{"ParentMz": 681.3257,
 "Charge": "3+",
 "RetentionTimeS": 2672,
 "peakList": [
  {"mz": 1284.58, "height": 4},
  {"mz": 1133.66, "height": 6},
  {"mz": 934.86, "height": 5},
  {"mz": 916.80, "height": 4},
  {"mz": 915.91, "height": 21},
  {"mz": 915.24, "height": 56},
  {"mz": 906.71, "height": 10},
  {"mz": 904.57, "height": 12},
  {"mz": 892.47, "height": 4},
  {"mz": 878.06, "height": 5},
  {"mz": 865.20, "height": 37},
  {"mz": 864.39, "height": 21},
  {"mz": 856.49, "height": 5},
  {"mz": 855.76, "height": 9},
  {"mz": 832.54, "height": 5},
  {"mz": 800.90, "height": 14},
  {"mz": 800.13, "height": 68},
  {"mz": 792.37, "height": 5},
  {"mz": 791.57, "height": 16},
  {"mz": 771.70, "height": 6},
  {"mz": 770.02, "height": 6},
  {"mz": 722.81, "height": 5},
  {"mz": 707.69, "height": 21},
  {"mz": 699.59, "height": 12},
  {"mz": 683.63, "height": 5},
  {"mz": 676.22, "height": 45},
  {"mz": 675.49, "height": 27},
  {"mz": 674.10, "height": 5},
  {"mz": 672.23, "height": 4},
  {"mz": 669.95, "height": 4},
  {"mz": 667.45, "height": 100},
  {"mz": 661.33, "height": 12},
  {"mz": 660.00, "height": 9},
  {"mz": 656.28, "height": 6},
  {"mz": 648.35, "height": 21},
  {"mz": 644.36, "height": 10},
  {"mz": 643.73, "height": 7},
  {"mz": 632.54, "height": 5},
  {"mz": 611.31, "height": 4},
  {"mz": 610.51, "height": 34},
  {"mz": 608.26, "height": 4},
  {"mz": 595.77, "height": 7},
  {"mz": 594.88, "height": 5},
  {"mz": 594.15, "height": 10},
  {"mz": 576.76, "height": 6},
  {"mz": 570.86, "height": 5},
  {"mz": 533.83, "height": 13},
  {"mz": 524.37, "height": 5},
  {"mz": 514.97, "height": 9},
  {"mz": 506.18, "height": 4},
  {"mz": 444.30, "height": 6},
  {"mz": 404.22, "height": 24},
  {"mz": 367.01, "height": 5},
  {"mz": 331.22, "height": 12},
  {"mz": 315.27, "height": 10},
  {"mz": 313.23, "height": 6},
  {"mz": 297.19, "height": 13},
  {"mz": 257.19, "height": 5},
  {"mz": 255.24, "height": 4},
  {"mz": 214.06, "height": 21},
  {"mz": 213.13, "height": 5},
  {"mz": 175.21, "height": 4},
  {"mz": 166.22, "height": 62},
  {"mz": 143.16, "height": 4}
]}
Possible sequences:
1) (+43.01)-GLTEGQKVSYEMETDRR 0.85
PTMs: carbamylation on the N-terminus
Calculated monoisotopic mass: 2040.9535 Da
Mass error: +0.9 ppm
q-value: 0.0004
Order not fixed by the main ion series: K7-V8, S9-E11, E13-D15
Peak labels: 800.13 [y13^2+], 166.22 [y2^2+], 915.24 [y15^2+], 676.22 [y5], 610.51 [y15^3+], 404.22 [y6^2+], 707.69 [y11^2+], 214.06 [b2], 648.35 [y16^3+], 864.39 [y14^2+], 297.19 [b3-18], 533.83 [y13^3+], 331.22 [y2], 315.27 [b3 or b6^2+], 594.15 [y9^2+], 514.97 [y12^3+], 576.76 [y14^3+], 313.23 [y2-18], 444.30 [b4], 175.21 [y1]

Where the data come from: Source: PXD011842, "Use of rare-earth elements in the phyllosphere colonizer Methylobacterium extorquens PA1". This one is from Methylorubrum extorquens PA1. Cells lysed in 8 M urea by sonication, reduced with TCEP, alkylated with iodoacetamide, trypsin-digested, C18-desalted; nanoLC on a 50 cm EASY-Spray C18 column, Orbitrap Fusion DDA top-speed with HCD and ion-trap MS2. Recorded for this sample: strain: PA1; material: bacterial cells. The protease used was trypsin. Acquisition details: instrument Orbitrap Fusion, fragmentation HCD. Fragment m/z values are accurate only to about 0.5.